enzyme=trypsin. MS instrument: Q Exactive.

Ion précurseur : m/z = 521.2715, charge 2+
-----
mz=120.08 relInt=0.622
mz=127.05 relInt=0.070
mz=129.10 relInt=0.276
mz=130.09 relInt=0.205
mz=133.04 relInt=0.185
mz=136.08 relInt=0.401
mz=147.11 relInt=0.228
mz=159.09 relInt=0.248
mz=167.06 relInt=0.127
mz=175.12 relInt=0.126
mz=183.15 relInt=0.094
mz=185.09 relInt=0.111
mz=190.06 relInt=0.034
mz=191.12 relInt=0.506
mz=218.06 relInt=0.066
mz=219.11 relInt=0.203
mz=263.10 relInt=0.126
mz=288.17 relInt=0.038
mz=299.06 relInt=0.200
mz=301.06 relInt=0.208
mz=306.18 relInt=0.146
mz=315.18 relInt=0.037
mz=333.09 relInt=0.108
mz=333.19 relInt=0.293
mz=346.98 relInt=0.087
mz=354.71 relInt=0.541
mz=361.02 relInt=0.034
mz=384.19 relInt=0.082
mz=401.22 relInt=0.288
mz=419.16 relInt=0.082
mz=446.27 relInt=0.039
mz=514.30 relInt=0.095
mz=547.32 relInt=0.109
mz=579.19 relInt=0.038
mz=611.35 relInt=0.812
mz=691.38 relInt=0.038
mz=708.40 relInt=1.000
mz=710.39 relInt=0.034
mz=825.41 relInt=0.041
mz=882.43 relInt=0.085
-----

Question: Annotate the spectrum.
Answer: y6+ = 708.40; y5+ = 611.35; imm F = 120.08; y6++ = 354.71; a2+ = 191.12; y3+ = 401.22; b2+ = 219.11; y5++ = 306.18; int FD = 263.10; y1+ = 175.12; y4+ = 514.30; y3-NH3+ = 384.19; y6-NH3+ = 691.38

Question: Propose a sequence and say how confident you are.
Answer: AFDPPLPER
Reliability: confident, 99%
Other candidates: nothing close

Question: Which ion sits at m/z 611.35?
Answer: You are looking at y5+ at m/z 611.35, which corresponds to the last 5 residues (PLPER), charge 1+.

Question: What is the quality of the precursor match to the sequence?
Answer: The calculated value is m/z 521.2718, and the resulting error is -0.6 ppm.

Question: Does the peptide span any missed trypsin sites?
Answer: No, none.

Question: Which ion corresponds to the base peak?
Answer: You are looking at y6+ at m/z 708.40, which corresponds to the last 6 residues (PPLPER), charge 1+.